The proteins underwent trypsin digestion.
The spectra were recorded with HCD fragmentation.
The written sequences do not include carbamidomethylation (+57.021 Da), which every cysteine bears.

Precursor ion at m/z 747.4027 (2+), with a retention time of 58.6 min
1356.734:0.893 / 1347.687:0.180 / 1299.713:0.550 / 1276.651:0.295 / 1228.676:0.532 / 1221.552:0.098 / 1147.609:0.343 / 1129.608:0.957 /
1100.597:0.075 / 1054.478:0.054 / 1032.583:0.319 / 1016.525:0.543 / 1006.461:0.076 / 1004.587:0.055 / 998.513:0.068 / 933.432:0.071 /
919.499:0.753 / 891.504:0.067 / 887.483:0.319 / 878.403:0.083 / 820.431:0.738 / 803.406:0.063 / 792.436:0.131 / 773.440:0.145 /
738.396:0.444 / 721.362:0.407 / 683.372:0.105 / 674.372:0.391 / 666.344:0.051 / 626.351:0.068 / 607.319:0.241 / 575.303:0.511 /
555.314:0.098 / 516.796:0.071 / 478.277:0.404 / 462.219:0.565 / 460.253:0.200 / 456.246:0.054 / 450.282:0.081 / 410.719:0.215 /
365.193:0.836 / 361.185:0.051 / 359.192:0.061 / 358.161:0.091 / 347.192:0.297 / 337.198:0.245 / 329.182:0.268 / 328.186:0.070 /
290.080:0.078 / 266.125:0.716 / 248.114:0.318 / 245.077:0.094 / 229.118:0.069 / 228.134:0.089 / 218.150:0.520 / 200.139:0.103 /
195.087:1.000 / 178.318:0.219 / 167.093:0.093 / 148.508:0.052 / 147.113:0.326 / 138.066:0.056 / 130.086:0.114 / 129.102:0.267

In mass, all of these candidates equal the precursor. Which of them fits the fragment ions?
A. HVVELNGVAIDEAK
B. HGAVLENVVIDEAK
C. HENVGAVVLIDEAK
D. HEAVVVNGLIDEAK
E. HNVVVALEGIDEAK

Choice B (HGAVLENVVIDEAK).

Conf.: very strong, 99%
Fragment matches: [(195.087, "b2"), (1129.608, "y10"), (1356.734, "y13"), (365.193, "b4"), (919.499, "b9"), (820.431, "b8"), (266.125, "b3"), (462.219, "y4"), (1299.713, "y12"), (1016.525, "y9"), (1228.676, "y11"), (218.150, "y2"), (575.303, "y5"), (738.396, "parent-18(2+)"), (721.362, "b7"), (478.277, "b5"), (674.372, "y6"), (1147.609, "b11"), (147.113, "y1"), (887.483, "y8"), (1032.583, "b10"), (248.114, "b3-18"), (347.192, "y3"), (1276.651, "b12"), (329.182, "y3-18"), (129.102, "y1-18"), (337.198, "a4"), (607.319, "b6"), (410.719, "b8(2+)"), (460.253, "b9(2+)"), (1347.687, "b13"), (773.440, "y7"), (792.436, "a8"), (130.086, "y1-17"), (200.139, "y2-18"), (245.077, "int(DE)"), (167.093, "a2"), (358.161, "int(IDE)"), (228.134, "int(GAV)"), (450.282, "a5"), (516.796, "b10(2+)"), (328.186, "int(VID)"), (229.118, "int(ID)"), (998.513, "y9-18"), (891.504, "a9"), (803.406, "b8-17"), (1004.587, "a10"), (456.246, "int(VLEN)"), (361.185, "b7(2+)")]